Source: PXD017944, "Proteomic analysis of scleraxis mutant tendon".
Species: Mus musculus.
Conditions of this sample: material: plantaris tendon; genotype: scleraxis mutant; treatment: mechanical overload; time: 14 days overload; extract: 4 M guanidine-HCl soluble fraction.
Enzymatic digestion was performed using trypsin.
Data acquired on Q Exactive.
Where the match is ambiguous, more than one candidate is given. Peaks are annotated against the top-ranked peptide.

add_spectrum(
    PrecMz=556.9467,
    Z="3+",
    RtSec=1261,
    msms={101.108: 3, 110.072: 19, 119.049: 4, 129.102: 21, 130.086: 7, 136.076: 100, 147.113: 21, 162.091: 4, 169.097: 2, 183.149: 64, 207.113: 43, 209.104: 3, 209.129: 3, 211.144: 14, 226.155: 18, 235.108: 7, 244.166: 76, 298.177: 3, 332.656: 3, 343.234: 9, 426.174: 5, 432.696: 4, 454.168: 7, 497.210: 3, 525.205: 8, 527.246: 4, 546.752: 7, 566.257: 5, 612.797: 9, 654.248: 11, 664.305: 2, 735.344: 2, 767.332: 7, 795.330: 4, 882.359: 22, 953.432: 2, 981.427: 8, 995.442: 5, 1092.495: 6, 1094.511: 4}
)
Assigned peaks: y1+ +K 147.113; y2+ +P 244.166; y3+ +V 343.234; y12++ 612.797; b2+ +YA 235.108; y1-H2O+ 129.102; y1-NH3+ 130.086; y2-H2O+ 226.155; a2+ 207.113; int(AP) 169.097; int(PI-CO) 183.149; int(HA) 209.104; int(PI) 211.144; int(PIS) 298.177; int(PISGGD) 527.246; immonium K 101.108; immonium H 110.072; immonium Y 136.076
Match: YAPISGGDHAEIDVPK, good
Calculated monoisotopic mass: 1667.8155 Da | Error: +1.7 ppm | From protein: Tenascin (Tnc, Q80YX1) | Protein positions: 927-942 | Organism: Mus musculus | Observed mass: 1667.818 Da | Residues the ladder does not order: Y1-A2, P3-I4, S5-D13